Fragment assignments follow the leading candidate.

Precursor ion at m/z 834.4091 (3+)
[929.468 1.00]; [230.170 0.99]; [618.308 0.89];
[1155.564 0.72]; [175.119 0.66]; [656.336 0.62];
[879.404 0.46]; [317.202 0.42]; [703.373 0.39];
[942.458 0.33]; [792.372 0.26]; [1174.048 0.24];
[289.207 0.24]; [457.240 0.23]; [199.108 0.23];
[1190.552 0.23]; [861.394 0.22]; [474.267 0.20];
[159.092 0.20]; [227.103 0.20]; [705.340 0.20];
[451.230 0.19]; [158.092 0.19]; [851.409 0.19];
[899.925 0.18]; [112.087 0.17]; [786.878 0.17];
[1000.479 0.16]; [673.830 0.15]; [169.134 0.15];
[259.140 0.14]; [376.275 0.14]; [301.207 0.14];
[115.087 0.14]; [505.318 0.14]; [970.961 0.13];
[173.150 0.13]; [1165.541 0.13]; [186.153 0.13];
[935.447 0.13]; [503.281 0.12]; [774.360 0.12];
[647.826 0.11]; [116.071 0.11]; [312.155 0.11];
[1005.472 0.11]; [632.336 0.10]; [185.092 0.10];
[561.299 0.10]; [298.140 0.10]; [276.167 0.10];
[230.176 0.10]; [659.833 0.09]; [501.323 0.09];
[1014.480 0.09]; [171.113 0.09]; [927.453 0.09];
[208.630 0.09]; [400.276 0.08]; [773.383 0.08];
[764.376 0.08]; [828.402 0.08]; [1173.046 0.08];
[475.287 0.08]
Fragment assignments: 175.119 y1, 276.167 y2, 474.267 y4, 561.299 y5, 632.336 y6, 703.373 y7, 929.468 y9, 1155.564 y11, 656.336 y12++, 942.458 y18++, 317.202 b1, 503.281 b2, 618.308 b3, 705.340 b4, 792.372 b5, 879.404 b6, 1190.552 b9, 673.830 b10++, 786.878 b12++, 899.925 b14++, 935.447 b15++, 970.961 b16++, 1014.480 b17++, 158.092 y1-NH3, 259.140 y2-NH3, 457.240 y4-NH3, 647.826 y12-NH3++, 774.360 b5-H2O, 861.394 b6-H2O, 1005.472 b17-H2O++, 289.207 a1, 475.287 a2, 764.376 a5, 851.409 a6, 828.402 precursor-H2O+++, 171.113 int(PT-CO), 185.092 int(SP), 199.108 int(PT), 227.103 int(PE), 298.140 int(PEA), 312.155 int(PVD), 112.087 R-NH3 immonium, 159.092 W immonium, 230.170 cleaved tag
Putative IDs:
#1 [+229.1629]-SWDSSSPVDRPEPEAASPTTR, probability 0.99
PTMs: a TMT 6/10/11-plex tag on the N-terminus
Chemical formula: C103[13C]4H166N29[15N]O39
Calculated monoisotopic mass: 2500.2033 Da
Precursor mass error: +0.9 ppm
Intensity explained: 82%
Protein's organism: Homo sapiens
Observed mass: 2500.205 Da
Order not fixed by the main ion series: P7-D9, P11-E12, P13-E14, P18-T19

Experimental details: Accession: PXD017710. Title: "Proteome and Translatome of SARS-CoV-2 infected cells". Sample source (organism): Homo sapiens. Sample conditions: run type: fraction series; material: cells; fraction: 2. Peptides were generated by digestion with trypsin. Spectra from Q Exactive HF, fragmentation method HCD.